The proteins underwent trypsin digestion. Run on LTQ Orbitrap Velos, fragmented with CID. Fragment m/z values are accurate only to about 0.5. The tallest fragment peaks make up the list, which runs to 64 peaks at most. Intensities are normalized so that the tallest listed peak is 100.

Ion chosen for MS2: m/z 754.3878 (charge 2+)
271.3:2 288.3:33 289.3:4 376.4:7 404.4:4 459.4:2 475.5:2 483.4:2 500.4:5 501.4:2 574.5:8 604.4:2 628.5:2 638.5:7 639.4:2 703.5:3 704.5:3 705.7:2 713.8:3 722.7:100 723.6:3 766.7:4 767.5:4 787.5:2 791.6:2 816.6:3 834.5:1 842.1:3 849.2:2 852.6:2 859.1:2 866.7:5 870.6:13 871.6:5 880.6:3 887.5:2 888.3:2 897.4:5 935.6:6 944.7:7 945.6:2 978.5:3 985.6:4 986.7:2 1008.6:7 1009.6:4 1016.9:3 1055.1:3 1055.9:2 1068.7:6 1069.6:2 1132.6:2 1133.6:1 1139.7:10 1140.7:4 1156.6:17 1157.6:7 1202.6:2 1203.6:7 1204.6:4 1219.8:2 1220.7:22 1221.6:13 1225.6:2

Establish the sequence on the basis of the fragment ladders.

The neutral mass is 1506.761 Da for the 2+ precursor at m/z 754.3878.

y ions in order from the C-terminus, measured from water plus a proton (19.018):
y2 288.3: +269.3 = a gap (could be L/I + R, in either order)
y4 500.4: +212.1 = a gap (could be D + P, or L/I + V, in either order)
y5 628.5: +128.1 = Q
y7 870.6: +242.1 = a gap (could be E + L/I, or N + Q, in either order)
y8 985.6: +115.0 = D
y9 1132.6: +147.0 = a mass that would fit F, or M(+15.99)
Between the last y ion and the whole peptide (MH+): 375.2 = A with the terminal +304.21

b series, N-terminal residue first, counted from a proton (1.007):
b1 376.4: +375.4 = A with the terminal +304.21
b3 638.5: +262.1 = a gap (could be D + F, or D + M(+15.99), or M + M, or V + Y, in either order)
b4 767.5: +129.0 = E
b5 880.6: +113.1 = L/I
b6 1008.6: +128.0 = Q
b8 1220.7: +212.1 = a gap (could be D + P, or L/I + V, in either order)
MH+ - H2O - last b ion: 269.1 = a gap (could be L/I + R, in either order)

Putting the steps together: [+304.2054]-A[147.0]DELQ[212.1][269.3]. This is not a full sequence. L = Leu or Ile.

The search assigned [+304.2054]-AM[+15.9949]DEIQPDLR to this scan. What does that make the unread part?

Gap 147.0 -> M[+15.9949] (147.035)
Gap 212.1 -> PD (212.080)
Gap 269.3 -> LR (269.185)
The peptide's calculated mass is 1506.765 Da.

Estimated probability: 99%
Annotated peaks: 288.3 y2, 376.4 b1, 500.4 y4, 501.4 y4 isotope, 628.5 y5, 638.5 b3, 639.4 b3 isotope, 767.5 b4, 870.6 y7, 871.6 y7 isotope, 880.6 b5, 985.6 y8, 986.7 y8 isotope, 1008.6 b6, 1009.6 b6 isotope, 1132.6 y9, 1133.6 y9 isotope, 1202.6 b8-H2O, 1203.6 b8-NH3, 1204.6 b8-NH3 isotope, 1220.7 b8, 1221.6 b8 isotope